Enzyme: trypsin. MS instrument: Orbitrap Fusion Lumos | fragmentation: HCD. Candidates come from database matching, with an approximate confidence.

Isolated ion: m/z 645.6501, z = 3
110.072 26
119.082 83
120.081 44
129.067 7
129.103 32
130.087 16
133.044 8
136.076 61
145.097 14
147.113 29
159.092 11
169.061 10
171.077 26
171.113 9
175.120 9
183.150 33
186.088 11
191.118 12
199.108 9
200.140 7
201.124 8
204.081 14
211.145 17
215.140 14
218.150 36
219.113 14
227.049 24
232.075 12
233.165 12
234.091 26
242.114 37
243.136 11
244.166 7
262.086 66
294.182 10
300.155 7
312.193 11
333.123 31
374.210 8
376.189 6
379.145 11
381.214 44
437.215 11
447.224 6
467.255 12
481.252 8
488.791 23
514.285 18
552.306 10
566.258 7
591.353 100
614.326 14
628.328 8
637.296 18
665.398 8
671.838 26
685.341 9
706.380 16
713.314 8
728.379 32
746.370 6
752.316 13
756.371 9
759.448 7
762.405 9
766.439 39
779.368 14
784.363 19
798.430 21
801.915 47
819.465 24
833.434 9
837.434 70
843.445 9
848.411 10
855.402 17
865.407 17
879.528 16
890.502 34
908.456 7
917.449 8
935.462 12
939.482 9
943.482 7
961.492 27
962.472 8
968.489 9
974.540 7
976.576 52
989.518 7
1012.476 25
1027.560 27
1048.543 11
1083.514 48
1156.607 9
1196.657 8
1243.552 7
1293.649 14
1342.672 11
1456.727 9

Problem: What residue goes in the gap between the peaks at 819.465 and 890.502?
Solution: Taking the difference yields 71.037, in agreement with alanine (A), residue mass 71.037.

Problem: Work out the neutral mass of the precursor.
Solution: Using (m/z − 1.00728) × 3, the mass is 1933.928 Da.

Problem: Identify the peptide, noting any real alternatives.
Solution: TC[Carbamidomethyl]AFIDAEHALDPIYAK
Confidence: confident, 99%
Alternative assignments: none

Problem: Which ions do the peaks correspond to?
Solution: immonium H (110.07), immonium F (120.08), y_1-H2O (129.10), y_1-NH3 (130.09), immonium C(cam) (133.04), immonium Y (136.08), y_1 (147.11), internal-PI-CO (183.15), internal-AF-CO (191.12), y_2-H2O (200.14), y_2-NH3 (201.12), internal-C[Carbamidomethyl]A-CO (204.08), internal-PI (211.15), y_2 (218.15), internal-AF (219.11), internal-C[Carbamidomethyl]A (232.08), a_2 (234.09), b_2 (262.09), internal-IDA (300.16), b_3 (333.12), internal-PIY (374.21), internal-FID (376.19), internal-C[Carbamidomethyl]AF (379.15), y_3 (381.21), internal-HALD (437.22), internal-AFID (447.22), y_9²⁺ (514.29), y_5 (591.35), y_11²⁺ (614.33), y_12²⁺ (671.84), y_6 (706.38), y_13²⁺ (728.38), y_14²⁺ (801.92), y_7 (819.47), y_15²⁺ (837.43), y_8 (890.50), y_16²⁺ (917.45), y_9 (1027.56), y_10 (1156.61), y_12 (1342.67)
Probable second peptide in the scan: KHSQFIGYPITLYLEK, 3+, precursor 646.36. Ions: b_4 (481.25), y_4 (552.31), y_6 (766.44), b_7 (798.43), y_7 (879.53), b_8 (961.49), y_8 (976.58), y_10 (1196.66)